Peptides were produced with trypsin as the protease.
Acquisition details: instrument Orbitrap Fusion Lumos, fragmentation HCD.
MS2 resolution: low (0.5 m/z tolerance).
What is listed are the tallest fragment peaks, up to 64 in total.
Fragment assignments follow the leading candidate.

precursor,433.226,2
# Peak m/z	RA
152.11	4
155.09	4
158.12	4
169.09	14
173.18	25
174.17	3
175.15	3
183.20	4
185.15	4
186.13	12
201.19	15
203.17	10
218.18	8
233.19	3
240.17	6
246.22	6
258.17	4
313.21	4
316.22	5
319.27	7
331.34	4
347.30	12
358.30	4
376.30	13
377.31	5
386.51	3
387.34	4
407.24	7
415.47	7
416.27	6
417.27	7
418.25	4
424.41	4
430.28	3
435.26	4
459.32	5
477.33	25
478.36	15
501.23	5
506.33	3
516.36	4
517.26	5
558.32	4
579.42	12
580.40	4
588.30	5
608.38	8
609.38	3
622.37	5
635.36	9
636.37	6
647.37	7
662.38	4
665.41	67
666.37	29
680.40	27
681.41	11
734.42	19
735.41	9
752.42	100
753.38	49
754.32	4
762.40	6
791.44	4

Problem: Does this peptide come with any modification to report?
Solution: No, none.

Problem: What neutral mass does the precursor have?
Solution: In daltons, 864.437, from (m/z − 1.00728) × 2.

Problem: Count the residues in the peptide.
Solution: Its length is 9 residues.

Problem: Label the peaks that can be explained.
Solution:
m/z 752.42: y(8)
m/z 665.41: y(7)
m/z 753.38: y(8) isotope
m/z 666.37: y(7) isotope
m/z 173.18: a(2)
m/z 477.33: y(5)
m/z 734.42: y(8)-H2O
m/z 201.19: b(2)
m/z 376.30: y(4)
m/z 608.38: y(6)
m/z 218.18: y(2)
m/z 647.37: y(7)-H2O
m/z 319.27: y(3)
m/z 240.17: b(3)-H2O
m/z 459.32: y(5)-H2O
m/z 258.17: b(3)
m/z 358.30: y(4)-H2O
m/z 183.20: b(2)-H2O
m/z 609.38: y(6) isotope

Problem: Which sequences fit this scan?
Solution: LSGMTGTAK
ID confidence: confident
Also possible: none in contention